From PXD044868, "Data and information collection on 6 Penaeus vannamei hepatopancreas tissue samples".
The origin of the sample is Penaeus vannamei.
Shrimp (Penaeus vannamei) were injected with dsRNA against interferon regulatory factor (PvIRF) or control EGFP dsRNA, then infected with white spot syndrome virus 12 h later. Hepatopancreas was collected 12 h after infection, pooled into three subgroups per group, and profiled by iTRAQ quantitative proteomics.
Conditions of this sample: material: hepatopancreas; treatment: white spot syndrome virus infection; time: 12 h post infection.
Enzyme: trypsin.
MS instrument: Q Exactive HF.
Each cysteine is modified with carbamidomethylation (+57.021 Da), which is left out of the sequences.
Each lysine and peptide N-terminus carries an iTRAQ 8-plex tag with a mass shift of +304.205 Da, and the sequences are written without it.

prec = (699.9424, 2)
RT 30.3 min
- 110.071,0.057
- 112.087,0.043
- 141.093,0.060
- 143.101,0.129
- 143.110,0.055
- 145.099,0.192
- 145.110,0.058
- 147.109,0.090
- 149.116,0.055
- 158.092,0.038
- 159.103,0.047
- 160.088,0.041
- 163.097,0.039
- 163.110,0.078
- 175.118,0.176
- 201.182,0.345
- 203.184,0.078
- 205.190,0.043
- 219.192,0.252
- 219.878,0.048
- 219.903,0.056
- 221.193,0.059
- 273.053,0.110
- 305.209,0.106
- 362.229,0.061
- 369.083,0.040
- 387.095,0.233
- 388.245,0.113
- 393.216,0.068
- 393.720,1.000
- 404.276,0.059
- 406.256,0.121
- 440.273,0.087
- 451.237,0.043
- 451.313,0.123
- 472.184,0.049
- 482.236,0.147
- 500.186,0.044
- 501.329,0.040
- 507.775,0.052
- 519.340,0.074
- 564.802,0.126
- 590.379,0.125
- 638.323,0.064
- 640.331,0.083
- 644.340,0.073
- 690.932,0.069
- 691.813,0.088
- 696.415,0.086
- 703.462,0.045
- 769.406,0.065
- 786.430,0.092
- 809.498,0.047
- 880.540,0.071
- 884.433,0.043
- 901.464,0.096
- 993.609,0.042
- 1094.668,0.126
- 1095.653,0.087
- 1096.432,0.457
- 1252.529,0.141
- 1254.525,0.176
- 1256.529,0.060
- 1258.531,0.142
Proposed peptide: TIALGTSK, probability 90%
Modifications: only the fixed ones | Elemental formula: C48[13C]14H111N15[15N]2O18 | Monoisotopic mass: 1397.8703 Da | Cleavages seen: 5 of 7 | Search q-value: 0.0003 | Protein: DNA topoisomerase I (C7M84_013307, A0A3R7LZ58) | Position in protein: 650-657 | Species: Penaeus vannamei | Neutral mass: 1397.870 Da | Residues whose order the peaks leave open: G5-S7
Peak identities: 305.209 -> cleaved tag | 406.256 -> b1 | 451.313 -> y1 | 501.329 -> b2-H2O | 519.340 -> b2 | 590.379 -> b3 | 690.932 -> parent-H2O^2 | 696.415 -> y4 | 703.462 -> b4 | 809.498 -> y5 | 880.540 -> y6 | 993.609 -> y7